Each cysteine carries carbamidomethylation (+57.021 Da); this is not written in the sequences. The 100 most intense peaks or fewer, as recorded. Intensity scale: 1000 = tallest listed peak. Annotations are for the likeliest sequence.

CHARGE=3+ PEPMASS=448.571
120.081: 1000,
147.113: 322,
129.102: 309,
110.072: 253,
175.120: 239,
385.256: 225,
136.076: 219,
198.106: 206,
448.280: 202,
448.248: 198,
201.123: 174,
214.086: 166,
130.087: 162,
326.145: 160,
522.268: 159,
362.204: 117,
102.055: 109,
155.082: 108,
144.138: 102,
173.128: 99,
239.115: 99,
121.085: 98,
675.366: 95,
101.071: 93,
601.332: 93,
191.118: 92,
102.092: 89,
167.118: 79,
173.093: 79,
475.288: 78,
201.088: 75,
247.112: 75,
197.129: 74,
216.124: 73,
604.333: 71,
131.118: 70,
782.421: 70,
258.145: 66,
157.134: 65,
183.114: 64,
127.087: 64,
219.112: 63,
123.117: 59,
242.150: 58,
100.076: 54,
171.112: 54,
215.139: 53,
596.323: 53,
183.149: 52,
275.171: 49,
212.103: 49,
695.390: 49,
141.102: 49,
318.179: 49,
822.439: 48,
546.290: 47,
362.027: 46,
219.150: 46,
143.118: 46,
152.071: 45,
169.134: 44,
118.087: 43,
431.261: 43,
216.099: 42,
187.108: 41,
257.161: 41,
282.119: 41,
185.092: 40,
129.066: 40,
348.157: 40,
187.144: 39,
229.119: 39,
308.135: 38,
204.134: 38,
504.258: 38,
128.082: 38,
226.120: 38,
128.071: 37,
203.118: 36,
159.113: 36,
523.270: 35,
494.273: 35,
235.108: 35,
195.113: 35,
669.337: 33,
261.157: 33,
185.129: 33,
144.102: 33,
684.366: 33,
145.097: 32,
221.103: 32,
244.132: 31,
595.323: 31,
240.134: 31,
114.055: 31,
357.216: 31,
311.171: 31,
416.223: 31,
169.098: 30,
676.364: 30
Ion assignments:
- 147.113: y1
- 275.171: y2
- 362.204: y3
- 475.288: y4
- 604.333: y5
- 675.366: y6
- 822.439: y7
- 239.115: b2
- 326.145: b3
- 212.103: b4++
- 522.268: b5
- 669.337: b6
- 129.102: y1-H2O
- 130.087: y1-NH3
- 257.161: y2-H2O
- 258.145: y2-NH3
- 173.093: y3-NH3++
- 221.103: b2-H2O
- 308.135: b3-H2O
- 504.258: b5-H2O
- 494.273: a5
- 348.157: internal FAE
- 101.071: Q immonium
- 102.055: E immonium
- 110.072: H immonium
- 120.081: F immonium
- 121.085: F immonium M+1
- 523.270: b5 M+1
- 676.364: y6 M+1
Possible identities:
1. HTSPVFAELSQK (confidence 99%)
Molecular formula: C60H94N16O19 | Intensity explained: 43% | Bond coverage: 10 of 11 | Measured neutral mass: 1342.691 Da | Stretches of unproven order: H1-T2

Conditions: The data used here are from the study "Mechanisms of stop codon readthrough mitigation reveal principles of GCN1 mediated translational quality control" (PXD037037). The study covers Caenorhabditis elegans and Homo sapiens. Enzymatic digestion was performed using trypsin. Fragmentation: HCD; instrument: Q Exactive HF.